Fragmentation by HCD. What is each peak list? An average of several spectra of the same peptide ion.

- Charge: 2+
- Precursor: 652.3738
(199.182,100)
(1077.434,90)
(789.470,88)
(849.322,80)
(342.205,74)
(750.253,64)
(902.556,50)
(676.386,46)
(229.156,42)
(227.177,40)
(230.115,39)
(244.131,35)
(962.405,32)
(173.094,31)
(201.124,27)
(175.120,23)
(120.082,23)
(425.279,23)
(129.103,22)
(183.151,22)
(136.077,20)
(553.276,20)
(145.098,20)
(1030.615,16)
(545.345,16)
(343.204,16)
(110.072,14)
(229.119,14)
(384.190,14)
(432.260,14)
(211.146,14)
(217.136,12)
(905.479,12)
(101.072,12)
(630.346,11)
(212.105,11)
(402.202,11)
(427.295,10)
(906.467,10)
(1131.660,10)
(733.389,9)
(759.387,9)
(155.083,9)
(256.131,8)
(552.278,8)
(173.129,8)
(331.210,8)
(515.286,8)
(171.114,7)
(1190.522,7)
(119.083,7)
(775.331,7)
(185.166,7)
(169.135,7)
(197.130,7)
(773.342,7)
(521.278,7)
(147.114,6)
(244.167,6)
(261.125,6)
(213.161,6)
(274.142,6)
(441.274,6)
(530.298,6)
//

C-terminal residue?
Arginine, symbol R.

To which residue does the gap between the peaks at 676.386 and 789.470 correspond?
Measured gap 113.084 versus residue mass 113.084: a match to leucine or isoleucine (L/I).

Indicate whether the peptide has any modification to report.
No, none to report.

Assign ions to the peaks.
* 101.072 = Imm-Q
* 145.098 = a2
* 155.083 = b2-H2O
* 173.094 = b2
* 175.120 = y1
* 256.131 = b3-H2O
* 274.142 = b3
* 331.210 = y3
* 343.204 = internal-TQI
* 384.190 = b4-H2O
* 402.202 = b4
* 432.260 = y4
* 515.286 = b5
* 545.345 = y5
* 676.386 = y6
* 789.470 = y7
* 902.556 = y8
* 1030.615 = y9
* 1131.660 = y10

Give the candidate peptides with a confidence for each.
TATQIIMLTGVR (99%)

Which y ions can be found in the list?
y1, y3, y4, y5, y6, y7, y8, y9 and y10.

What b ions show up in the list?
b2, b3, b4 and b5.